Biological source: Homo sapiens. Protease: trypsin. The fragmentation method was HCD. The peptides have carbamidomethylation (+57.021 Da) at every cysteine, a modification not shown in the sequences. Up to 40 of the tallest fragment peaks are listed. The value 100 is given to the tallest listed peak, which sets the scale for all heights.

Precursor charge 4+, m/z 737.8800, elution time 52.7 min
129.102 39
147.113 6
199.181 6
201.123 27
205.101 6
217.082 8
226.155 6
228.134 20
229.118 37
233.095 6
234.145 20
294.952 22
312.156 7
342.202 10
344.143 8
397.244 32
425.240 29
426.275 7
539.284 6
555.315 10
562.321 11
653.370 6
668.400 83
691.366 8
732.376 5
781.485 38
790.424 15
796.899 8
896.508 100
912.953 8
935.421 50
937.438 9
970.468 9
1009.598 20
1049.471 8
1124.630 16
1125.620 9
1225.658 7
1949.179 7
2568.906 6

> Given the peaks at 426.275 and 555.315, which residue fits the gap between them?
The match is glutamate (E): gap 129.040, residue mass 129.043.

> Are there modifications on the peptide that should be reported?
No, nothing to report.

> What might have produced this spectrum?
- KPTVELLDLDTMEESSEIKVETNISK (99%)

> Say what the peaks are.
896.51 is b8, 668.40 is b6, 129.10 is y1-H2O, 781.49 is b7, 229.12 is int. VE, 201.12 is int. TV, 1009.60 is b9, 228.13 is int. NI, 234.15 is y2, 1124.63 is b10, 790.42 is y7, 562.32 is y5, 555.32 is b5, 342.20 is int. VEL, 970.47 is y17 2+, 691.37 is y6, 796.90 is y14 2+, 344.14 is int. DLD, 217.08 is int. DT, 912.95 is y16 2+, 426.28 is b4, 1225.66 is b11, 233.10 is int. TM, 226.16 is b2, 147.11 is y1, 205.10 is int. TM-CO, 732.38 is y13 2+

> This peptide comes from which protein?
Urea transporter 2 (SLC14A2, Q15849), residues 513 to 538.

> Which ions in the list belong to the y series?
y1, y2, y5, y6, y7, y13, y14, y16 and y17.